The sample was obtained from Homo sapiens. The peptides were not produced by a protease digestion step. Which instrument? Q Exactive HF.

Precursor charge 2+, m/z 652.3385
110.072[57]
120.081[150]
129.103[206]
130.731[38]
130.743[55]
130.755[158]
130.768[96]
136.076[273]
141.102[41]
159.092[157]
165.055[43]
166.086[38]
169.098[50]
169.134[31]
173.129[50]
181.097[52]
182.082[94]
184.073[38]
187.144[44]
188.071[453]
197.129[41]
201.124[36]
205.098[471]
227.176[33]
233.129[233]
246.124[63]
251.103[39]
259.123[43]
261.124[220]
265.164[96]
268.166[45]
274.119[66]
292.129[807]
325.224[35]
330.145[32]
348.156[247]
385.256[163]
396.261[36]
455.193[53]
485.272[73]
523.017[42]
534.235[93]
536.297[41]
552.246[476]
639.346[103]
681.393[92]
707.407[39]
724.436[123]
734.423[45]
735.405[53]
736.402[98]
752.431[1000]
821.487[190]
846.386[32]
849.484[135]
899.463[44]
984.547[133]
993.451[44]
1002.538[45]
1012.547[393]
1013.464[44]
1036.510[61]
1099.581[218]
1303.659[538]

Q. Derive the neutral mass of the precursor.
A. Neutral mass: 1302.662 Da; formula: (m/z − 1.00728) × 2.

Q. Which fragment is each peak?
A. y(1) +W 205.098 | y(2) +S 292.129 | y(3) +Y 455.193 | y(4) +P 552.246 | y(8) 1036.510 | b(2) +AP 169.098 | b(3) +V 268.166 | b(4) +K 396.261 | b(6) +EN 639.346 | b(7) +I 752.431 | b(8) +P 849.484 | b(9) +Y 1012.547 | b(10) +S 1099.581 | y(2)-H2O 274.119 | y(4)-H2O 534.235 | b(7)-H2O 734.423 | b(7)-NH3 735.405 | a(2) 141.102 | a(7) 724.436 | a(8) 821.487 | a(9) 984.547 | internal PV-CO 169.134 | internal PV 197.129 | internal PY-CO 233.129 | internal YS 251.103 | internal PY 261.124 | internal PVK 325.224 | internal PYS-H2O 330.145 | internal PYS 348.156 | internal KENI 485.272 | internal PVKENI 681.393 | imm Y 136.076 | imm W 159.092

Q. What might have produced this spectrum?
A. APVKENIPYSW, probability 0.99

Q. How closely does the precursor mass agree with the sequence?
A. The m/z calculates to 652.3377, so the error is +1.2 ppm.